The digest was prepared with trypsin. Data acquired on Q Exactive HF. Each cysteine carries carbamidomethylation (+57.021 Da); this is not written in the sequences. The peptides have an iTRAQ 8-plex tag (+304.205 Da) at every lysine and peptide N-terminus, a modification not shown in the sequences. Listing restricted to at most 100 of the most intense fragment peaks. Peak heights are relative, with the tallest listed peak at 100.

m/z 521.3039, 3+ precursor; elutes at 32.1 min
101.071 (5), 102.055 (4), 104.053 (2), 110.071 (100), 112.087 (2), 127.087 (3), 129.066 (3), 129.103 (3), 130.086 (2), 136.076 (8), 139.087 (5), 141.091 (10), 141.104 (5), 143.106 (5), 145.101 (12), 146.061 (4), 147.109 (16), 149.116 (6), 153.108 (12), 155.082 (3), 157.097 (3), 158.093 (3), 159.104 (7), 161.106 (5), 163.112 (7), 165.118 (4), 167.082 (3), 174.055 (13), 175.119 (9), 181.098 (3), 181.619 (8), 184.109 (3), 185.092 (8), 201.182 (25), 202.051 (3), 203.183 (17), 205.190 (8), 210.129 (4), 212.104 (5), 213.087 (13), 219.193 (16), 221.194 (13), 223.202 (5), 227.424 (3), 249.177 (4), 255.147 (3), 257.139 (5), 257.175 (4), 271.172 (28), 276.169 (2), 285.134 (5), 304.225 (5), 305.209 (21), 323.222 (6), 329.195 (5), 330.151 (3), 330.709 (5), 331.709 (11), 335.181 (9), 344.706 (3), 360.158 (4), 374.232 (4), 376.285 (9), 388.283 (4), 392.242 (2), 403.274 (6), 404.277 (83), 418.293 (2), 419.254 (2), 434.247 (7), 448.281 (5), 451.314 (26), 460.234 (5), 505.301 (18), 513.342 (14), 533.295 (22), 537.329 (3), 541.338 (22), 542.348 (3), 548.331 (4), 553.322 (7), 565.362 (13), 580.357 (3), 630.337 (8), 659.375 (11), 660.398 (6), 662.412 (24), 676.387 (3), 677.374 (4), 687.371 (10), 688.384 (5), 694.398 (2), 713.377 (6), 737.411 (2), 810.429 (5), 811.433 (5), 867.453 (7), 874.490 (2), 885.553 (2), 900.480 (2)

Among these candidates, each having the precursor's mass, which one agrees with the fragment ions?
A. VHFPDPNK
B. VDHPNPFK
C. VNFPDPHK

VHFPDPNK, listed as A. How many b and y ions does each candidate match? 10 for A, 3 for B and 2 for C.

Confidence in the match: 0.95
Fragment ions: 110.071 Imm-H; 271.172 b(2)++; 305.209 intact tag; 331.709 y(3)++; 344.706 b(3)++; 376.285 a(1)+; 404.277 b(1)+; 451.314 y(1)+; 513.342 a(2)+; 541.338 b(2)+; 548.331 y(2)-NH3+; 565.362 y(2)+; 662.412 y(3)+; 874.490 y(5)+; 900.480 b(5)+